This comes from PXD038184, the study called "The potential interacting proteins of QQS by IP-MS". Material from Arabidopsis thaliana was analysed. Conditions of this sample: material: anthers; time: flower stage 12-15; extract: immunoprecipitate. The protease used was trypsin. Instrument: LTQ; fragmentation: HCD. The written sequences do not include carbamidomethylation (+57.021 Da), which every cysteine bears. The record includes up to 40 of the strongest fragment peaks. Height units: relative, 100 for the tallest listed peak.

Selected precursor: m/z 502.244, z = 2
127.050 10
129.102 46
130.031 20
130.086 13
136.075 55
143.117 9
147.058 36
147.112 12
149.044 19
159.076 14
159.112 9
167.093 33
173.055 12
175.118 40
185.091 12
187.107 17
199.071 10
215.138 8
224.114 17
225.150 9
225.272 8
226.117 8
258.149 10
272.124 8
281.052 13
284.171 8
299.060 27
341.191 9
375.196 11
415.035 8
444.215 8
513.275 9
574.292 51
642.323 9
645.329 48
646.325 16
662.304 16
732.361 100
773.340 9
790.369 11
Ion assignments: y1+ +R at 175.118, y3+ +AE at 375.196, y5+ +AQ at 574.292, y6+ +A at 645.329, y7+ +S at 732.361, b2+ +GD at 173.055, b3+ +V at 272.124
Best hit: GDVSAAQAER
Est. probability: 0.99
PTMs: none; Monoisotopic mass: 1002.4730 Da; Matched intensity: 34%; Backbone bonds with an ion: 6 of 9; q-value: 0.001; Neutral mass: 1002.473 Da; Residues the ladder does not order: G1-D2, A6-Q7, A8-E9